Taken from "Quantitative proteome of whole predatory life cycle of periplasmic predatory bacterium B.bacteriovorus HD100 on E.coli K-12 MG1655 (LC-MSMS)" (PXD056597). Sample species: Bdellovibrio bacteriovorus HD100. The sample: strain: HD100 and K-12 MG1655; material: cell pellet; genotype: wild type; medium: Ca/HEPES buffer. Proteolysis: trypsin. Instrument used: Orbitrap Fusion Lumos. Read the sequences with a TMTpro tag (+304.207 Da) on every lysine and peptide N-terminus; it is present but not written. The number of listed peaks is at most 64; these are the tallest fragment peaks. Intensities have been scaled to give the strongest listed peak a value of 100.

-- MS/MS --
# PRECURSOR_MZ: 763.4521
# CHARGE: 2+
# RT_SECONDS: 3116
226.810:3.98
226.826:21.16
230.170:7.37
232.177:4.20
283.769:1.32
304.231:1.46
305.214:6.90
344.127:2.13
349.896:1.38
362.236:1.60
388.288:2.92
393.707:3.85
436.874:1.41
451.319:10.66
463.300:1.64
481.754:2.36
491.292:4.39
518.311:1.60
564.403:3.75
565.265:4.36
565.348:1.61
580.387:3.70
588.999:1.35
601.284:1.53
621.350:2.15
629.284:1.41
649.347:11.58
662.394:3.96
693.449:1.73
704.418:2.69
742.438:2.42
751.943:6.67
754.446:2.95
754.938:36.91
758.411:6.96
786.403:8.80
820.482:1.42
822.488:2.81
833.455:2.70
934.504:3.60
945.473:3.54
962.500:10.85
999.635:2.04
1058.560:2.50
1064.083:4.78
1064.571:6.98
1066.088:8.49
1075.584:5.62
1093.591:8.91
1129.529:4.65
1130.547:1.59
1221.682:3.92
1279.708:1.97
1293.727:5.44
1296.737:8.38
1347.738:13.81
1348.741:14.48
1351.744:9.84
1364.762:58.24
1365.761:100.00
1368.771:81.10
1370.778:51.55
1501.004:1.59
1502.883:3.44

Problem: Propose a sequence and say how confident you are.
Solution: WGREEIK [0.95]

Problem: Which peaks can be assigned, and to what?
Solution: {"intact tag": 305.214, "y1+": 451.319, "a1+": 463.300, "b5++": 481.754, "b1+": 491.292, "y6++": 518.311, "y2+": 564.403, "y3+": 693.449, "b3+": 704.418, "parent-H2O++": 754.446, "parent-NH3++": 754.938, "y4+": 822.488, "b4+": 833.455, "a5+": 934.504, "b5-NH3+": 945.473, "b5+": 962.500, "b6-NH3+": 1058.560, "b6+": 1075.584}
Likely co-fragmented peptide: GGTEHPMDLYKK, 3+, precursor 763.43. Ions: b4+ 649.347, b5+ 786.403, b8+ 1129.529, y7+ 1502.883